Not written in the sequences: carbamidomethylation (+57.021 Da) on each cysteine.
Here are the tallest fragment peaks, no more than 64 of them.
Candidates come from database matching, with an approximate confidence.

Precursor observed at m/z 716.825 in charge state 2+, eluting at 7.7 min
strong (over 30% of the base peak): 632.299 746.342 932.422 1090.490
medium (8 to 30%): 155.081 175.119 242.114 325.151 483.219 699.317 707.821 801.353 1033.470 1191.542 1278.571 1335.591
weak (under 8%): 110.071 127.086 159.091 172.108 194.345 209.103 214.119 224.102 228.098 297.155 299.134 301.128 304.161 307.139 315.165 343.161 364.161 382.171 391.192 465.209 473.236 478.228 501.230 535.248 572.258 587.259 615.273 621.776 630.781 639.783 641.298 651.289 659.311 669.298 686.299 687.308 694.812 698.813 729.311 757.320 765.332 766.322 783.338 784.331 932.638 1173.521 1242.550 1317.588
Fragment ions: y1 at 175.12; y2 at 304.16; y3 at 391.19; y4 at 478.23; y5 at 535.25; y6 at 632.30; y7 at 746.34; y8 at 932.42; y9 at 1033.47; y10 at 1090.49; y11 at 1191.54; y12 at 1278.57; y12^2 at 639.78; y13 at 1335.59; b2 at 155.08; b3 at 242.11; b4 at 343.16; b6 at 501.23; b7 at 687.31; b8 at 801.35; y6-NH3 at 615.27; y7-NH3 at 729.31; y11-H2O at 1173.52; y12-H2O^2 at 630.78; y13-H2O at 1317.59; b3-H2O at 224.10; b4-H2O at 325.15; b5-H2O at 382.17; b6-H2O at 483.22; b7-H2O at 669.30; b8-H2O at 783.34; b8-NH3 at 784.33; a2 at 127.09; a3 at 214.12; a4 at 315.17; a6 at 473.24; a7 at 659.31; parent-H2O^2 at 707.82; int. WN at 301.13; Imm-W at 159.09
Likeliest peptide: PGSTGTWNPGSSER
Probability: 0.99
Other candidates: nothing close
Intensity explained: 88%
Source protein: Fibrinogen alpha chain (FGA, P02671)
Protein positions: 354-367
Precursor neutral mass: 1431.635 Da

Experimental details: Species of origin: Homo sapiens. The digesting enzyme was trypsin. Frag. method: HCD.